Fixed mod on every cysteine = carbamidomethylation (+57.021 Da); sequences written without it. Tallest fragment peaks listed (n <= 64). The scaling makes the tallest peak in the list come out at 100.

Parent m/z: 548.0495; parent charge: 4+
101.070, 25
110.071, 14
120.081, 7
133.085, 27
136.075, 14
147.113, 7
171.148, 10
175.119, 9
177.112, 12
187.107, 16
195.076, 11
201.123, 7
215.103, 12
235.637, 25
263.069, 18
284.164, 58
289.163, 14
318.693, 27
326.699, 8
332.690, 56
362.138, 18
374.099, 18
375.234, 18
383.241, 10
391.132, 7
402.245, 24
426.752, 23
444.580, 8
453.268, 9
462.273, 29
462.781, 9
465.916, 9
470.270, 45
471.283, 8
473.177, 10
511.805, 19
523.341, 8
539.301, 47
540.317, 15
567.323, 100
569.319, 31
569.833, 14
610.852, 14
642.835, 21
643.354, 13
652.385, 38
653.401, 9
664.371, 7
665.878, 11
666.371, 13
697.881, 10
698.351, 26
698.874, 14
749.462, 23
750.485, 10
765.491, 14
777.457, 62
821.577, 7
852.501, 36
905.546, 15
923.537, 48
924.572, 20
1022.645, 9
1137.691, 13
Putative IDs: {"VVRDPPLQM[+15.9949]DVASILHLNR": 0.99}
Elemental formula: C95H161N29O28S
Calculated mass: 2188.1787 Da
Precursor error: -4.5 ppm
Share of listed intensity explained: 68%
Backbone bonds with an ion: 15 of 18
Protein's organism: Homo sapiens
Peak identities: {"y_1": 175.119, "y_2": 289.163, "y_3": 402.245, "y_4": 539.301, "y_5": 652.385, "y_5++": 326.699, "y_6++": 383.241, "y_7": 852.501, "y_7++": 426.752, "y_8": 923.537, "y_8++": 462.273, "y_9++": 511.805, "y_10++": 569.319, "y_11++": 642.835, "b_4": 470.270, "b_4++": 235.637, "b_5": 567.323, "b_5++": 284.164, "b_6": 664.371, "b_6++": 332.690, "b_7": 777.457, "y_12-NH3++": 698.351, "a_2": 171.148, "a_7": 749.462, "int DV-CO": 187.107, "int SI": 201.123, "int DV": 215.103, "int M[+15.9949]D": 263.069, "int M[+15.9949]DV": 362.138, "Imm-Q": 101.070, "Imm-H": 110.071}

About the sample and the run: The sample under study is from Homo sapiens. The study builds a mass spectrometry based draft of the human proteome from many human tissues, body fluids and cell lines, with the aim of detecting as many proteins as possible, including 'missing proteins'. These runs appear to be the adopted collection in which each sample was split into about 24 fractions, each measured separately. The protease here was trypsin. Fragment ions were generated by HCD.